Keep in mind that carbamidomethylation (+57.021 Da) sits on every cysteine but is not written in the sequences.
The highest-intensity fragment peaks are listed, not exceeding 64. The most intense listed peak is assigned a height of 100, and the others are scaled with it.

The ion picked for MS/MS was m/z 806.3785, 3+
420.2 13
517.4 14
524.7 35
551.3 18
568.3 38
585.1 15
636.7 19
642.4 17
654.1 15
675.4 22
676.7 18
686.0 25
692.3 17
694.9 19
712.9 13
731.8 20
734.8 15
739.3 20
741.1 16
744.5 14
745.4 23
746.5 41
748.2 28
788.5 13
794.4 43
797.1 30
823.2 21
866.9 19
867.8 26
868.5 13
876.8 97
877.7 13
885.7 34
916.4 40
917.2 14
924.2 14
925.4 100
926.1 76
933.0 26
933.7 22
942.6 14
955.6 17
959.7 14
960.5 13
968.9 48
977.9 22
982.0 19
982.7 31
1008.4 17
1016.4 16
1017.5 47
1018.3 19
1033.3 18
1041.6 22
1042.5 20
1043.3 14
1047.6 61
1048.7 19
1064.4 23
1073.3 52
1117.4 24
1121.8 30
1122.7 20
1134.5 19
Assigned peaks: 517.4 = y5, 675.4 = y7, 746.5 = y8, 1047.6 = y11, 925.4 = y18(2+), 982.0 = y19(2+), 1017.5 = y20(2+), 1117.4 = y22(2+), 568.3 = b6, 686.0 = b13(2+), 551.3 = b6-NH3, 1073.3 = b23-H3PO4(2+), 876.8 = y17(2+) or y18-H3PO4(2+), 1048.7 = y11+i
Proposed peptide: SPAQALPAQHSDS(ph)PGFASAALGTR, uncertain; SPAQALPAQHS(ph)DSPGFASAALGTR, uncertain
The peaks do not settle the modification site.

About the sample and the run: Digest: trypsin. Mass spectrometer used: LTQ Orbitrap. Expect fragment mass errors of up to 0.5 m/z.